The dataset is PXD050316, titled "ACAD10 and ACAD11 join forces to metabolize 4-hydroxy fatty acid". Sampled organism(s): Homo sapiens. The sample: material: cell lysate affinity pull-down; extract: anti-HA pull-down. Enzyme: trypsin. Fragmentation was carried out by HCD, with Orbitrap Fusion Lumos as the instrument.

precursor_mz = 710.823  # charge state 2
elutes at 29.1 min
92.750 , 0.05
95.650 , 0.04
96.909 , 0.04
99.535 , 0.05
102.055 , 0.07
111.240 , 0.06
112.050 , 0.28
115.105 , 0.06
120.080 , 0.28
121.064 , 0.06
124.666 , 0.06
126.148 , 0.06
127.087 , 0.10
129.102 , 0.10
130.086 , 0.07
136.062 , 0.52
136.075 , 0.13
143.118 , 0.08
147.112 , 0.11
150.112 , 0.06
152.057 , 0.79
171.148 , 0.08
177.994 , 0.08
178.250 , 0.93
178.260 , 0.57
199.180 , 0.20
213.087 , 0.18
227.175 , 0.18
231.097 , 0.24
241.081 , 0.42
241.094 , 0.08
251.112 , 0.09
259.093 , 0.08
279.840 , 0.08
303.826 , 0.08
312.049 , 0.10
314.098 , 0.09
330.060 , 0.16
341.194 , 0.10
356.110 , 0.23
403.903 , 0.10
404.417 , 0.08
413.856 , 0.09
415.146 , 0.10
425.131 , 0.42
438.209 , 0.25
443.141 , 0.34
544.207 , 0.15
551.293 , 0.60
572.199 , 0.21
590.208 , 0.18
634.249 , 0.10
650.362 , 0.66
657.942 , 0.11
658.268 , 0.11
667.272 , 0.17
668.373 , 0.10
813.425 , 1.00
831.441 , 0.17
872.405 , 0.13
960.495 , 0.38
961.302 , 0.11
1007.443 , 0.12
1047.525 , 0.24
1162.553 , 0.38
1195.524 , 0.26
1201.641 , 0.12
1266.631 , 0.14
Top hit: EEDSFYVIN[Ammonia-loss]GHK
How sure: 75%
Next best: none in contention
What each peak is: a1+ = 102.055 | imm F = 120.080 | y1-H2O+ = 129.102 | y1-NH3+ = 130.086 | imm Y = 136.075 | y1+ = 147.112 | a2+ = 231.097 | b2-H2O+ = 241.081 | b2+ = 259.093 | y3+ = 341.194 | b3-H2O+ = 356.110 | y4+ = 438.209 | b4-H2O+ = 443.141 | y5+ = 551.293 | b5-H2O+ = 590.208 | y6+ = 650.362 | y7+ = 813.425 | y8+ = 960.495 | y9+ = 1047.525 | y10+ = 1162.553